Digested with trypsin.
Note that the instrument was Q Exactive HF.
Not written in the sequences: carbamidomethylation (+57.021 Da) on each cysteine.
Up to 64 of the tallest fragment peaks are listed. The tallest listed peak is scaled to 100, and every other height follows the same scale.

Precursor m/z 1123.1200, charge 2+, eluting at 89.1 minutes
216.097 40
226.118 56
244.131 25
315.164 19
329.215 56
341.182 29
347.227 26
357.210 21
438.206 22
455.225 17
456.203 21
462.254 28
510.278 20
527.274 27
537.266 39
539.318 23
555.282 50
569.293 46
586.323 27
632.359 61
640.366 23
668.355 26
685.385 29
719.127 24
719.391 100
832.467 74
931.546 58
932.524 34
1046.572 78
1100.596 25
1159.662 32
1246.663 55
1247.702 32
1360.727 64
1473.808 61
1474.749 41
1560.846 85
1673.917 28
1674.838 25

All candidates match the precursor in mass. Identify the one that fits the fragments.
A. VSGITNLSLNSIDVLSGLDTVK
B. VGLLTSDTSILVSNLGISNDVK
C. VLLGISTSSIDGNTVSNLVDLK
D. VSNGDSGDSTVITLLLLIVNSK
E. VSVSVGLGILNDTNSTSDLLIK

Answer: A
Totals of matched b and y ions: 15 for A, 0 for B, 1 for C, 0 for D and 0 for E.

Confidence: firm
Peak assignments: [(719.391, "y7"), (1560.846, "y15"), (1046.572, "y10"), (832.467, "y8"), (1360.727, "y13"), (632.359, "y6"), (1473.808, "y14"), (931.546, "y9"), (226.118, "b3-H2O"), (329.215, "y3-H2O"), (555.282, "b6-NH3"), (216.097, "int(TN)"), (1159.662, "y11"), (685.385, "b7"), (462.254, "y4"), (1673.917, "y16"), (347.227, "y3"), (668.355, "b7-NH3"), (244.131, "b3"), (357.210, "b4"), (315.164, "int(NLS)")]